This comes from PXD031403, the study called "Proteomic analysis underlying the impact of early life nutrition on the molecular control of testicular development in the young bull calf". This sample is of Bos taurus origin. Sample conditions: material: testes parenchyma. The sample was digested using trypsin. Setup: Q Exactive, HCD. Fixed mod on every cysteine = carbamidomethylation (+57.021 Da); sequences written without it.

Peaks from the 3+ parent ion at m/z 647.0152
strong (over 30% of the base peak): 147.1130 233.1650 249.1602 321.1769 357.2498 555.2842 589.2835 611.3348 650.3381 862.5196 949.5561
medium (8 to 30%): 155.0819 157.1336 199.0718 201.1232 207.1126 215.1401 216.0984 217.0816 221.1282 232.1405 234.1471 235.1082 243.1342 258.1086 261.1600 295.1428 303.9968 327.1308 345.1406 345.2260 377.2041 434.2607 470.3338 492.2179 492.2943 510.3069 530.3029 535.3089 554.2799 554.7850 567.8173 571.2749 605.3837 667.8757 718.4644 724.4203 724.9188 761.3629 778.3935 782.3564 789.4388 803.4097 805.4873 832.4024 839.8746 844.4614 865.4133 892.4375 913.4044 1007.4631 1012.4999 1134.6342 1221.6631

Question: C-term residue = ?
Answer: The residue is lysine (K).

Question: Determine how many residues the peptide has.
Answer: 17 amino acid residues.

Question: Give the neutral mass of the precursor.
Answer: Taking the proton mass 1.00728 off the m/z and then multiplying by 3 gives 1938.024 Da.

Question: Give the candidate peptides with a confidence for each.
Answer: FSQELLSN[+0.9840]GQLNHLPLK - good

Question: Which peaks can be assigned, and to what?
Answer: 147.1130 is y1, 357.2498 is y3, 470.3338 is y4, 510.3069 is y9 2+, 1134.6342 is y10, 567.8173 is y10 2+, 1221.6631 is y11, 611.3348 is y11 2+, 667.8757 is y12 2+, 724.4203 is y13 2+, 235.1082 is b2, 844.4614 is y15-NH3 2+, 207.1126 is a2, 327.1308 is internal SQE-H2O, 345.1406 is internal SQE, 724.9188 is y13 2+ isotope

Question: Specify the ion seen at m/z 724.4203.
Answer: For m/z 724.4203, the assignment is y13 2+: the last 13 residues (LLSNGQLNHLPLK), charge 2+.

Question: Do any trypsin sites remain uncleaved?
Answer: None were missed.